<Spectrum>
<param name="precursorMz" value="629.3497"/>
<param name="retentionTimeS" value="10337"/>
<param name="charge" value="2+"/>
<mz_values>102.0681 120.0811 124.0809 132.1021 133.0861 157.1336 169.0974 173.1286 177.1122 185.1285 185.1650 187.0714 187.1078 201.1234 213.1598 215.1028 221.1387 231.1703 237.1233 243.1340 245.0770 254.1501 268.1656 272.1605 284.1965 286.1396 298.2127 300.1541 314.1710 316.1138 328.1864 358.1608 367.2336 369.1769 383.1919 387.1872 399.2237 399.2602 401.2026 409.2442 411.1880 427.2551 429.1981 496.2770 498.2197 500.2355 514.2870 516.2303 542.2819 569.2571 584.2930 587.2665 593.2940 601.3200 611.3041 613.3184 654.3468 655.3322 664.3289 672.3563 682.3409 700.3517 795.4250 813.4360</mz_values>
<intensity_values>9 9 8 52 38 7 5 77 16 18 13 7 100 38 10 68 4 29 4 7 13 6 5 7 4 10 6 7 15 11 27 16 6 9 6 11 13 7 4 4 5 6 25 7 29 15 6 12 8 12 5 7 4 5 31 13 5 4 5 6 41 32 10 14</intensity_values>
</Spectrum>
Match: SLADELALVDVL
ID confidence: 99%
Modified residues: none
Elemental formula: C56H96N12O20
Calculated monoisotopic mass: 1256.6864 Da
Precursor mass error: -1.2 ppm
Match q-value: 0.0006
Measured neutral mass: 1256.685 Da
Annotation: 132.1021: y1; 157.1336: int. LA-28; 173.1286: a2; 185.1285: int. LA; 187.0714: int. AD; 187.1078: int. VD-28; 201.1234: b2; 213.1598: y2-18; 215.1028: int. VD; 231.1703: y2; 243.1340: int. EL; 245.0770: int. DE; 254.1501: b3-18; 272.1605: b3; 284.1965: int. ALV; 298.2127: int. LAL; 300.1541: int. LAD; 314.1710: int. ELA; 316.1138: int. ADE; 328.1864: y3-18; 358.1608: int. DEL; 369.1769: b4-18; 387.1872: b4; 399.2237: int. ALVD; 427.2551: y4-18; 429.1981: int. LADE; 498.2197: b5-18; 516.2303: b5; 611.3041: b6-18; 672.3563: a7; 682.3409: b7-18; 700.3517: b7; 795.4250: b8-18; 813.4360: b8

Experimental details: Biological source: Homo sapiens. The sample: material: brain microvessels; extract: tryptic peptides (FASP). Enzyme: trypsin. Mass spectrometer Q Exactive HF, fragmentation HCD.